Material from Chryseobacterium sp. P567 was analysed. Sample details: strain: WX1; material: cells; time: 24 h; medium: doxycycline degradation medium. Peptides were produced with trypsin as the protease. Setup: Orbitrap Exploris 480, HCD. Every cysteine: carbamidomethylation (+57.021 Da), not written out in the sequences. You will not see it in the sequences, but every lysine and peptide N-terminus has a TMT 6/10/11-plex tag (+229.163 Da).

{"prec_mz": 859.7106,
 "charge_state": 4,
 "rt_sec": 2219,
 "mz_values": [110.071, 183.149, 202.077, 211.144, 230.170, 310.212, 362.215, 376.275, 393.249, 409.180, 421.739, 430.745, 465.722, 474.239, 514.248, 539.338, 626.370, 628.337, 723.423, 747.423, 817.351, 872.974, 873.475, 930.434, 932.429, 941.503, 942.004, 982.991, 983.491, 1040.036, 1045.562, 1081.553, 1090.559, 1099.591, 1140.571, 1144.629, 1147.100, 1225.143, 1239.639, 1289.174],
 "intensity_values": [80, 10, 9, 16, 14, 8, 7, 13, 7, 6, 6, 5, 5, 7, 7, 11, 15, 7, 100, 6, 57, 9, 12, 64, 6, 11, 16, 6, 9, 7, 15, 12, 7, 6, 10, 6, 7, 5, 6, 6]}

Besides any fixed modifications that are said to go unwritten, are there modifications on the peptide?
The answer is no.

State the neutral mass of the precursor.
3434.813 Da, calculated as (m/z − 1.00728) × 4.

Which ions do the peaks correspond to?
376.275 [y1 +K]; 539.338 [y2 +Y]; 626.370 [y3 +S]; 723.423 [y4 +P]; 362.215 [y4^2+]; 430.745 [y5^2+ +H]; 1045.562 [y7 +GQ]; 1144.629 [y8 +V]; 872.974 [y14^2+]; 941.503 [y15^2+ +H]; 474.239 [b2 +ED]; 817.351 [b5 +NND]; 930.434 [b6 +I]; 1140.571 [b8 +PL]; 1239.639 [b9 +V]; 982.991 [b16^2+]; 421.739 [y5-H2O^2+]; 183.149 [IP-CO internal]; 211.144 [IP internal]; 310.212 [PLV internal]; 110.071 [immonium H]; 230.170 [cleaved tag]; 873.475 [y14^2+ isotope]; 942.004 [y15^2+ isotope]; 983.491 [b16^2+ isotope]

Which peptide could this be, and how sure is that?
EDNNDIPLVTTLHGTDITLVGQHPSYK
ID confidence: very high
Other candidates: -